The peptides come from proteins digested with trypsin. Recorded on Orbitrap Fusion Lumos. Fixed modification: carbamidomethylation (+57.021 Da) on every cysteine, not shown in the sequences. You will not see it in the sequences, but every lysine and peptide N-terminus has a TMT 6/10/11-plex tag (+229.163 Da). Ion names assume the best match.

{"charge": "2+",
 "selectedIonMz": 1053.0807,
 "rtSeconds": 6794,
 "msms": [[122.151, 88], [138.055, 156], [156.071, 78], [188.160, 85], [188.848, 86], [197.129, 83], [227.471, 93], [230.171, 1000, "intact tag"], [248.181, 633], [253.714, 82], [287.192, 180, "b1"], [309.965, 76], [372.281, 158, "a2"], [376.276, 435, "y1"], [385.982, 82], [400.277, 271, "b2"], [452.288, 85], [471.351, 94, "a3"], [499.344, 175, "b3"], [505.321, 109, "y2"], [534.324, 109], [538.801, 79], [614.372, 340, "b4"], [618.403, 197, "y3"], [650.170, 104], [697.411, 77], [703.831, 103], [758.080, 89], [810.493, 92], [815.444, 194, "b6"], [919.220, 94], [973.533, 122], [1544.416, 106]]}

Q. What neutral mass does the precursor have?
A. 2104.147 Da, from (m/z − 1.00728) × 2.

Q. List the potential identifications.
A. {"GLVDSNWCVGAVLEK": "99%"}

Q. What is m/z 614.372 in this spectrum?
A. Ion b4 is the peak at m/z 614.372: the first 4 residues (GLVD), charge 1+.

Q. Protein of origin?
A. Mitochondrial import receptor subunit TOM40B (Tomm40l, Q9CZR3), residues 263 to 277.

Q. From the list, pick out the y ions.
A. y1, y2 and y3.